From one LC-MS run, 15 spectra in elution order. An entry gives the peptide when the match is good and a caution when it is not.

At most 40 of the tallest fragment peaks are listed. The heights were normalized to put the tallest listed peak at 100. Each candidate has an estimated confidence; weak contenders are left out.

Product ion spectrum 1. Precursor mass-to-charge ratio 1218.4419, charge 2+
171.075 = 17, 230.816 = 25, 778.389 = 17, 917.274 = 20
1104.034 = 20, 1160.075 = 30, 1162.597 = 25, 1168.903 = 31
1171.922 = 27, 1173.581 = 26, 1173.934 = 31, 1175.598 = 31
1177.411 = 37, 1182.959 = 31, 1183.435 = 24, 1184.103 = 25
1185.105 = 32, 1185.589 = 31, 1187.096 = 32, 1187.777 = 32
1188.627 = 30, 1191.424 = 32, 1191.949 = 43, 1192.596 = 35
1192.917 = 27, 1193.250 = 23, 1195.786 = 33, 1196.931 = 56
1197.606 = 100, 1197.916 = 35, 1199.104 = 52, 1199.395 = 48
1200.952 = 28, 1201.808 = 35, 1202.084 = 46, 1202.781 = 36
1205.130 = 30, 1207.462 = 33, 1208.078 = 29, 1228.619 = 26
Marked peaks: none made
Peptide candidates: no peptide assigned

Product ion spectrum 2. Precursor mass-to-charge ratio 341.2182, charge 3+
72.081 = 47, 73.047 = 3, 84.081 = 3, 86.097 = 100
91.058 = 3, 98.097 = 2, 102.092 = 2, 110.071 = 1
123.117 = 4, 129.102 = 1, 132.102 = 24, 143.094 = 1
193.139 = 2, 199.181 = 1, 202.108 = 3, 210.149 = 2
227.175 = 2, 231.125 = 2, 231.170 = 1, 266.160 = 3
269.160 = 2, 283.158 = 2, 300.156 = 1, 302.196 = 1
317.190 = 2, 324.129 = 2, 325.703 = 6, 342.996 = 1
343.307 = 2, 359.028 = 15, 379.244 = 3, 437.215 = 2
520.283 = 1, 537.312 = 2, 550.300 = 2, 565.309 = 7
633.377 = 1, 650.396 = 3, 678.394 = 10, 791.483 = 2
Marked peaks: y1 +L 132.10 | y2 +V 231.17 | b2 +KH 266.16 | b5 +GEI 565.31 | b5^2+ 283.16 | b6 +I 678.39 | b7 +I 791.48 | a5 537.31 | a6 650.40 | internal II-CO 199.18 | internal II 227.18 | internal GEI 300.16 | internal HGE 324.13 | internal HGEI 437.22 | imm V 72.08 | imm K-NH3 84.08 | imm L/I 86.10 | imm H 110.07
Peptide candidates:
1. KHGEIIIVL 0.99

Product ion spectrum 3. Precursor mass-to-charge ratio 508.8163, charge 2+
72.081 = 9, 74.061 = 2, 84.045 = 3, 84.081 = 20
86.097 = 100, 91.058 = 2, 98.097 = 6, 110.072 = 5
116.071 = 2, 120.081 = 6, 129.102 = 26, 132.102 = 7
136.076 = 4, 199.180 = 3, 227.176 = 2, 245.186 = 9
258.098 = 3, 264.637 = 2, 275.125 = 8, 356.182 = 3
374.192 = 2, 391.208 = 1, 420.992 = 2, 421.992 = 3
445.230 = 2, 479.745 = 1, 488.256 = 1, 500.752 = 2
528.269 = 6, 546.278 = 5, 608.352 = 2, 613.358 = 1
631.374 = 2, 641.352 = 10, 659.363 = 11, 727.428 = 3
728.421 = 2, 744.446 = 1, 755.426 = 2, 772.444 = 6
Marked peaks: y1 +I 132.10 | y2 +L 245.19 | b2 +HH 275.13 | b3 +V 374.19 | b4 +A 445.23 | b5 +T 546.28 | b6 +I 659.36 | b7 +I 772.44 | y2-H2O 227.18 | b3-H2O 356.18 | b5-H2O 528.27 | b5-H2O^2+ 264.64 | b6-H2O 641.35 | a7 744.45 | imm V 72.08 | imm T 74.06 | imm L/I 86.10 | imm H 110.07
Peptide candidates:
1. HHVATIILI 0.98

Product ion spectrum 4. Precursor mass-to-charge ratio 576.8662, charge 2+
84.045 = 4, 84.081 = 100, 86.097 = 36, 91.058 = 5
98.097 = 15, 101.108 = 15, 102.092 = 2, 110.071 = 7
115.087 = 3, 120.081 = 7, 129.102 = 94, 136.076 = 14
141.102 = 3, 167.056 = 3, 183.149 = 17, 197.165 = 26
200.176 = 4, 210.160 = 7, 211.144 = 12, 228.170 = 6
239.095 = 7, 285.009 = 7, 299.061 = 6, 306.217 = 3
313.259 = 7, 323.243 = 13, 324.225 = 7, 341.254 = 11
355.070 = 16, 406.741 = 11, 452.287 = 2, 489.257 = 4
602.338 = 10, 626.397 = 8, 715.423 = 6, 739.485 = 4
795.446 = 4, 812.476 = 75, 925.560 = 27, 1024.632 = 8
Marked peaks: y3 +QRW 489.26 | y4 +I 602.34 | y5 +I 715.42 | y6 +P 812.48 | y6^2+ 406.74 | y7 +L 925.56 | y8 +V 1024.63 | b2 +KV 228.17 | b3 +L 341.25 | y6-NH3 795.45 | b2-H2O 210.16 | b2-NH3 211.14 | b3-H2O 323.24 | b3-NH3 324.23 | a1 101.11 | a2 200.18 | a3 313.26 | internal PIIQ 452.29 | imm Q-NH3 84.05 | imm K-NH3 84.08 | imm L/I 86.10
Peptide candidates:
1. KVLPIIQRW 0.99

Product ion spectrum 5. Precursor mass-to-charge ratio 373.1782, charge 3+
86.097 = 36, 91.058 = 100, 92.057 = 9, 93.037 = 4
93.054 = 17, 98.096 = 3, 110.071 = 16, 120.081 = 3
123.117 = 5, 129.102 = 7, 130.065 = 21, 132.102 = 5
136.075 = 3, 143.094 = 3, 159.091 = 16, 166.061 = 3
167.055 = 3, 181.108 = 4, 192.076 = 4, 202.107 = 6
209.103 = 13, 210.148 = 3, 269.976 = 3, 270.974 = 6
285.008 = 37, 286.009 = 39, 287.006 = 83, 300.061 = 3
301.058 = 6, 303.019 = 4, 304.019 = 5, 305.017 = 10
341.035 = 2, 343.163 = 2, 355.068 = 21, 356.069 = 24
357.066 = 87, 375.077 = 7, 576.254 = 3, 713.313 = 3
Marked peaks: y1 +L 132.10 | b2 +AH 209.10 | b5 +FGY 576.25 | b6 +H 713.31 | a2 181.11 | imm L/I 86.10 | imm H 110.07 | imm F 120.08 | imm Y 136.08 | imm W 159.09
Peptide candidates:
1. AHFGYHWSL 0.98

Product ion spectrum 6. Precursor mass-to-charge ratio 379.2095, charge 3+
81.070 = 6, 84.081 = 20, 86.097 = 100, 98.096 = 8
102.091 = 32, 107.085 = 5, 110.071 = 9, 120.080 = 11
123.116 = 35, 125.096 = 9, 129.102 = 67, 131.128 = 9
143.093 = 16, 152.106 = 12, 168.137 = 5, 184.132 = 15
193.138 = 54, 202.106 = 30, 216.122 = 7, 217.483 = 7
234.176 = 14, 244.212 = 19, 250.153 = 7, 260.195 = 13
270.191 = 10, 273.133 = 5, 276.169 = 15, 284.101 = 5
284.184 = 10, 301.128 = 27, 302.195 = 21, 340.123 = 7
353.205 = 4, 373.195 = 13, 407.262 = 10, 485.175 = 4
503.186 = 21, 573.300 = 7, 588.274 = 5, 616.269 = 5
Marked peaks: y2 +KL 260.20 | y3 +F 407.26 | b2 +YH 301.13 | b4 +SD 503.19 | b5 +I 616.27 | b4-H2O 485.18 | a2 273.13 | a5 588.27 | internal HSD 340.12 | imm K-NH3 84.08 | imm L/I 86.10 | imm H 110.07 | imm F 120.08
Peptide candidates:
1. YHSDIIFKL 0.99

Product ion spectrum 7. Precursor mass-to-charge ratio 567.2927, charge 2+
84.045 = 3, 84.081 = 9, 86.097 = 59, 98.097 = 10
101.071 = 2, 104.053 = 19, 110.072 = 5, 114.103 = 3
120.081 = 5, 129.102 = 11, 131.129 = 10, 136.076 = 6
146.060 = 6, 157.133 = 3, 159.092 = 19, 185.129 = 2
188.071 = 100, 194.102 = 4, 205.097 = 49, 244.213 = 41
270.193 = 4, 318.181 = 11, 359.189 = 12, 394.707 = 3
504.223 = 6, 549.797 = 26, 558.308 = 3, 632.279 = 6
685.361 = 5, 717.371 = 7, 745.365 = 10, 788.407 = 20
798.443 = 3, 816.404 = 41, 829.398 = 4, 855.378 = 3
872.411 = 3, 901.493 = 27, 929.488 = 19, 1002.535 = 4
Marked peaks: y1 +W 205.10 | y2 +L 318.18 | y8 1002.54 | b4 504.22 | b5 +Q 632.28 | b6 +L 745.37 | b7 +A 816.40 | b8 +L 929.49 | a6 717.37 | a7 788.41 | a8 901.49 | internal LA-CO 157.13 | internal LA 185.13 | imm E-H2O 84.05 | imm L/I 86.10 | imm Q 101.07 | imm M 104.05 | imm W 159.09
Peptide candidates:
1. MSERQLALW 0.99

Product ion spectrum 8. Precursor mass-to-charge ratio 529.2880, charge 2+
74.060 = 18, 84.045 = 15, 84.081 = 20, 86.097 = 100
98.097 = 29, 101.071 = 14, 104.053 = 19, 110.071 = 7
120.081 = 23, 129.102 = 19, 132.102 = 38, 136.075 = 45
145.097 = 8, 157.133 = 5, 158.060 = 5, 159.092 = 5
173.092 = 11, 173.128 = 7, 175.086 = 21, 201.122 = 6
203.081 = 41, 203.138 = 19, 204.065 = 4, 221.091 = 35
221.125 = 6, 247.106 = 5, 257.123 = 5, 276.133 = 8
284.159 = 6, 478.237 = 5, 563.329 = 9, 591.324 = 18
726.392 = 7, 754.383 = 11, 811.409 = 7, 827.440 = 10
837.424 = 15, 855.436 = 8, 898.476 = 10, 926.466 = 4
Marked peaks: y1 +L 132.10 | y2 +A 203.14 | b4 478.24 | b5 +I 591.32 | b6 +Y 754.38 | b7 +T 855.44 | b8 +A 926.47 | b7-H2O 837.42 | a5 563.33 | a6 726.39 | a7 827.44 | a8 898.48 | internal TA-CO 145.10 | internal TA 173.09 | internal SI-CO 173.13 | internal SI 201.12 | imm T 74.06 | imm L/I 86.10 | imm F 120.08 | imm Y 136.08
Peptide candidates:
1. SRFSIYTAL 0.95

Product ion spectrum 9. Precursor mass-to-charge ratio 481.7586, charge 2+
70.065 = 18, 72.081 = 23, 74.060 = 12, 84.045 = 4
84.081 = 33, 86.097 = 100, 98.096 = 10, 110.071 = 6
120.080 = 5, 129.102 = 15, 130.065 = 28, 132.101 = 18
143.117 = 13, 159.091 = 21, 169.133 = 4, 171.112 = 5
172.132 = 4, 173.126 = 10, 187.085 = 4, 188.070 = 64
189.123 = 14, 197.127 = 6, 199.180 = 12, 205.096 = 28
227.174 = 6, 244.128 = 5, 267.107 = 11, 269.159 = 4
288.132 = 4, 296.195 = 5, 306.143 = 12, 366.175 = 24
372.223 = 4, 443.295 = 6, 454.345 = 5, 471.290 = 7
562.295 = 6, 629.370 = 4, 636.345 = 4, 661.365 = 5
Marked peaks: y1 +W 205.10 | y2 +T 306.14 | b4 372.22 | b5 +V 471.29 | y1-H2O 187.09 | y2-H2O 288.13 | a5 443.30 | imm V 72.08 | imm T 74.06 | imm K-NH3 84.08 | imm W 159.09
Peptide candidates:
1. KSGVVWTW 0.90

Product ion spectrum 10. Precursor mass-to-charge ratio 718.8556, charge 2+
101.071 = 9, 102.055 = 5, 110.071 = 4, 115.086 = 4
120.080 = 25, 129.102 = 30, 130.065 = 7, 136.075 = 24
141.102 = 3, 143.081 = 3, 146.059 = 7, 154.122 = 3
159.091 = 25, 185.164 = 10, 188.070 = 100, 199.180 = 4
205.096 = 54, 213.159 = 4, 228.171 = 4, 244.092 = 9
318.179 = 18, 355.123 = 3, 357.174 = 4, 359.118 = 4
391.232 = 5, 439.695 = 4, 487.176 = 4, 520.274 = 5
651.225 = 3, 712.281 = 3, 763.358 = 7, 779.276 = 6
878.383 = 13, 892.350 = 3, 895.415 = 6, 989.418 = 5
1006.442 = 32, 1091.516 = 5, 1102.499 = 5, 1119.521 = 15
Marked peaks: y1 +W 205.10 | y2 +L 318.18 | b2 +KV 228.17 | b3 +Y 391.23 | b4 +E 520.27 | b6 +NE 763.36 | b7 +D 878.38 | b7^2+ 439.70 | b8 +Q 1006.44 | b9 +L 1119.52 | b8-NH3 989.42 | b9-NH3 1102.50 | internal EN 244.09 | internal DQL 357.17 | internal NED 359.12 | internal NEDQ 487.18 | imm Q 101.07 | imm E 102.06 | imm Y 136.08 | imm W 159.09
Peptide candidates:
1. KVYENEDQLLW 0.99

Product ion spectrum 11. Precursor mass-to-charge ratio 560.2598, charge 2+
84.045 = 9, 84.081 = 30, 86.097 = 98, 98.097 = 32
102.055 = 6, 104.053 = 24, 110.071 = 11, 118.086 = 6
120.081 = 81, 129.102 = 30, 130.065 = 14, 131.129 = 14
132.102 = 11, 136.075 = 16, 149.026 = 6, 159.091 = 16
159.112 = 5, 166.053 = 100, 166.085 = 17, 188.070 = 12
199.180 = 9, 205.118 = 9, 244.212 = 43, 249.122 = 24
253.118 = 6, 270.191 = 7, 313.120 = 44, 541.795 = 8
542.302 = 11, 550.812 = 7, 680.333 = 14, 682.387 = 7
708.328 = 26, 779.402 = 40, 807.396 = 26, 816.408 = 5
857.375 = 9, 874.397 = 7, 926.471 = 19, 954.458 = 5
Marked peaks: y1 +M[+15.9949] 166.05 | y2 +F 313.12 | b6 708.33 | b7 +V 807.40 | b8 +F 954.46 | y1-CH4SO 102.06 | y2-CH4SO 249.12 | a6 680.33 | a7 779.40 | a8 926.47 | imm M 104.05 | imm F 120.08
Peptide candidates:
1. TRDSTFVFM[+15.9949] 0.90

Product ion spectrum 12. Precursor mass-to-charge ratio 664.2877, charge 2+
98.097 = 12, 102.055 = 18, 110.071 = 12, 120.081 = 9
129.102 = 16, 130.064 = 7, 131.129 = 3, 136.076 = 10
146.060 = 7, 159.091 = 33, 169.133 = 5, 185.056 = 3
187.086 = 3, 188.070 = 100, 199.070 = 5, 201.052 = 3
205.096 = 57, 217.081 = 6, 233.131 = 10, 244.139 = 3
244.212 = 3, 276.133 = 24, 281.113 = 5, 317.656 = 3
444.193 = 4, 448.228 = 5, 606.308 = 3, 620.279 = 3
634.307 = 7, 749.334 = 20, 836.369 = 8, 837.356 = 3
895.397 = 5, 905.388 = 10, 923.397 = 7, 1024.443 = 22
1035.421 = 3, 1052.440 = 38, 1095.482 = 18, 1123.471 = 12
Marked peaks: y1 +W 205.10 | y2 +A 276.13 | b2 +RS 244.14 | b4 +FG 448.23 | b5 +W 634.31 | b5^2+ 317.66 | b6 +D 749.33 | b7 +S 836.37 | b8 +S 923.40 | b9 +E 1052.44 | b10 +A 1123.47 | y1-H2O 187.09 | b8-H2O 905.39 | b9-NH3 1035.42 | a8 895.40 | a9 1024.44 | a10 1095.48 | internal SE-H2O 199.07 | internal SE 217.08 | imm E 102.06 | imm F 120.08 | imm W 159.09
Peptide candidates:
1. RSFGWDSSEAW 0.99

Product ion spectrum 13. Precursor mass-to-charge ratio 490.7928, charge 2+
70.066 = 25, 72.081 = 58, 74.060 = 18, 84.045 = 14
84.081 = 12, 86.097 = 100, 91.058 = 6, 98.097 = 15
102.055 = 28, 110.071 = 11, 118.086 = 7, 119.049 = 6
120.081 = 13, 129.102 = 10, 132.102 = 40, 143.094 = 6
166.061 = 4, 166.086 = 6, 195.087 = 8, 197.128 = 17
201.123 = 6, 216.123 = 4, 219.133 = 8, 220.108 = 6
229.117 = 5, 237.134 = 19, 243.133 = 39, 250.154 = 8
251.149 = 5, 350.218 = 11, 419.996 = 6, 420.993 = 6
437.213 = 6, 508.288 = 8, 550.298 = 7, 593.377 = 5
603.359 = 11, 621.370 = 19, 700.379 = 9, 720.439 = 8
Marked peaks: y1 +L 132.10 | b2 +VH 237.13 | b3 +I 350.22 | b5 +GT 508.29 | b6 +L 621.37 | b7 +V 720.44 | y2-H2O 243.13 | b6-H2O 603.36 | a6 593.38 | internal VE-CO 201.12 | internal VE 229.12 | internal HI 251.15 | imm V 72.08 | imm T 74.06 | imm E-H2O 84.05 | imm L/I 86.10 | imm E 102.06 | imm H 110.07
Peptide candidates:
1. VHIGTLVEL 0.95

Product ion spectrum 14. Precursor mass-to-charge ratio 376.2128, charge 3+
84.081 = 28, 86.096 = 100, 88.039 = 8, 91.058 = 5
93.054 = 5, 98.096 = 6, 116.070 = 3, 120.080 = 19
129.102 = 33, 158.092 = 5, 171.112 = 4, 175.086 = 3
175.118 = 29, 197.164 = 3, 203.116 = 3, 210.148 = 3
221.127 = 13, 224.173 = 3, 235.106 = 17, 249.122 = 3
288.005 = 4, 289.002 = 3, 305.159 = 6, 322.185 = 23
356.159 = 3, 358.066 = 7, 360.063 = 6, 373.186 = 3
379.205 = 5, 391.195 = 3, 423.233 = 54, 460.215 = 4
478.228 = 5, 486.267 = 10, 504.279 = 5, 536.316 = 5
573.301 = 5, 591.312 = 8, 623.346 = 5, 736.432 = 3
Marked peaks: y1 +R 175.12 | y2 +F 322.19 | y3 +T 423.23 | y4 +I 536.32 | y5 +S 623.35 | y6 +L 736.43 | b3 +DFK 391.20 | b4 +L 504.28 | b5 +S 591.31 | y1-NH3 158.09 | y2-NH3 305.16 | y3-H2O^2+ 203.12 | b3-H2O 373.19 | b4-H2O 486.27 | b5-H2O 573.30 | a1 88.04 | a2 235.11 | internal TF-CO 221.13 | internal TF 249.12 | imm K-NH3 84.08 | imm L/I 86.10 | imm F 120.08
Peptide candidates:
1. DFKLSITFR 0.99

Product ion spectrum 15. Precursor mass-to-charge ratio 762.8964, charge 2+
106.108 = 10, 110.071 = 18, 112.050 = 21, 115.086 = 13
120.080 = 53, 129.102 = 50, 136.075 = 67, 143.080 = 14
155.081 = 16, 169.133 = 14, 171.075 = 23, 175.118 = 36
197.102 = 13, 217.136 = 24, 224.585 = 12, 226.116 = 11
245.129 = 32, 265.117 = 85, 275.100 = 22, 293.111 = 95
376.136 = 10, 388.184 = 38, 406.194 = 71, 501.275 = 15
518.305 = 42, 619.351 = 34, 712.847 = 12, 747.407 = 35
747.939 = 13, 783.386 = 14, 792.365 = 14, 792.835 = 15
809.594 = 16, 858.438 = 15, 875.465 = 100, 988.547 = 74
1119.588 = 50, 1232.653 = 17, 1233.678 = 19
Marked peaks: y1 +R 175.12 | y4 +PFV 518.31 | y5 +T 619.35 | y6 +Q 747.41 | y7 +Q 875.47 | y8 +I 988.55 | y9 +M 1119.59 | b2 +EY 293.11 | b3 +L 406.19 | y4-NH3 501.28 | y7-NH3 858.44 | b2-H2O 275.10 | b3-H2O 388.18 | a2 265.12 | internal LM-CO 217.14 | internal LM 245.13 | imm F 120.08 | imm Y 136.08
Peptide candidates:
1. EYLMIQQTPFVR 0.99

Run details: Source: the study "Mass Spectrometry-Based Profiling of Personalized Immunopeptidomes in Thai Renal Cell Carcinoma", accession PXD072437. Organism of origin: Homo sapiens. Sample conditions: material: kidney tumour tissue; clinical group: renal cell carcinoma; extract: HLA class I immunopeptides (W6/32 immunoprecipitation); fraction: 6. These peptides were analyzed without prior protease digestion. The spectra were recorded on Q Exactive HF.